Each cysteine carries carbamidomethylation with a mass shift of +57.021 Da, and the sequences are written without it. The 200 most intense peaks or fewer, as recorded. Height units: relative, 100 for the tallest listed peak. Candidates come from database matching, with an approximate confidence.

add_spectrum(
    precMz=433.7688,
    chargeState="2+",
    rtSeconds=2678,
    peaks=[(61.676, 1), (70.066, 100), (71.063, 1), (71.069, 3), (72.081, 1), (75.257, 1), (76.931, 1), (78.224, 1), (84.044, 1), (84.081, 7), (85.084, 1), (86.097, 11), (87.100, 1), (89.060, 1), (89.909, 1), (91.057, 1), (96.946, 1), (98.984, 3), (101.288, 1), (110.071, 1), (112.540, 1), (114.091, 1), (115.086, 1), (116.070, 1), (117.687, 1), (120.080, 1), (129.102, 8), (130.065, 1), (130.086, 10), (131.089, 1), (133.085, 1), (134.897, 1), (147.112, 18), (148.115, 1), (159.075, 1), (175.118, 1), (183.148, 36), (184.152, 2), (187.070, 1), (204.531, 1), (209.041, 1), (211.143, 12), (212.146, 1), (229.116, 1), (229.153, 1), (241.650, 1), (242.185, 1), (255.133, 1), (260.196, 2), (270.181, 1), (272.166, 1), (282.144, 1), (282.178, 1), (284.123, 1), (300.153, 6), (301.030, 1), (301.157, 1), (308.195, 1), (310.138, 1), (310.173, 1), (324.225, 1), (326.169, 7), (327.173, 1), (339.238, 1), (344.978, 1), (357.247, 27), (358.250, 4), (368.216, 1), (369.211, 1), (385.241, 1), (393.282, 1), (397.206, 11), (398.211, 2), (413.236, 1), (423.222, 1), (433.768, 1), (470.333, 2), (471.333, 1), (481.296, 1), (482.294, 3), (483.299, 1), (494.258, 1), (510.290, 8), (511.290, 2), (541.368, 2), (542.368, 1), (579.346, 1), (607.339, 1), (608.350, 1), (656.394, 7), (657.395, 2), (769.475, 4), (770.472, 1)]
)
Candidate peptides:
- PLDALPIK 99%
Monoisotopic mass: 865.5273 Da; Error: -4.9 ppm; Matched intensity: 94%; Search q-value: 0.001; From protein: Putative Quinol-cytochrome c reductase, FeS subunit, modulated with PRC-barrel (Modular protein) (NITMOv2_0734, A0A0K2G8A8); Observed mass: 865.523 Da; Order not fixed by the main ion series: none
Explained peaks: y1 at 147.112 | y2 at 260.196 | y3 at 357.247 | y4 at 470.333 | y5 at 541.368 | y6 at 656.394 | y7 at 769.475 | y7^2 at 385.241 | b2 at 211.143 | b3 at 326.169 | b4 at 397.206 | b5 at 510.290 | b6 at 607.339 | y1-H2O at 129.102 | y1-NH3 at 130.086 | y2-H2O at 242.185 | y3-H2O at 339.238 | a2 at 183.148 | a4 at 369.211 | a5 at 482.294 | a6 at 579.346 | parent^2 at 433.768 | internal DA-CO at 159.075 | internal DA at 187.070 | internal LD at 229.116 | internal ALP at 282.178 | internal LDA at 300.153 | internal LPI at 324.225 | internal LDAL at 413.236 | imm. P at 70.066 | imm. K-NH3 at 84.081 | imm. L/I at 86.097 | imm. P iso1 at 71.069 | imm. K-NH3 iso1 at 85.084 | imm. L/I iso1 at 87.100 | y1-NH3 iso1 at 131.089 | y1 iso1 at 148.115 | a2 iso1 at 184.152 | b2 iso1 at 212.146 | internal LDA iso1 at 301.157 | b3 iso1 at 327.173 | y3 iso1 at 358.250 | b4 iso1 at 398.211 | y4 iso1 at 471.333 | a5 iso1 at 483.299 | b5 iso1 at 511.290 | y5 iso1 at 542.368 | y6 iso1 at 657.395 | y7 iso1 at 770.472

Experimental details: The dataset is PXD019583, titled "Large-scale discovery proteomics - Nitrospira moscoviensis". Organism(s): Nitrospira moscoviensis. Sample conditions: run type: fraction series; strain: M-1; genome: NZ_CP011801.1; material: cells; medium: NOB mineral salts medium with nitrite; setting: membrane bioreactor, steady state; extract: soluble protein fraction, high pH reversed-phase fractionated; fraction: high pH fraction 5. The digesting enzyme was trypsin. The mass spectrometer was Q Exactive.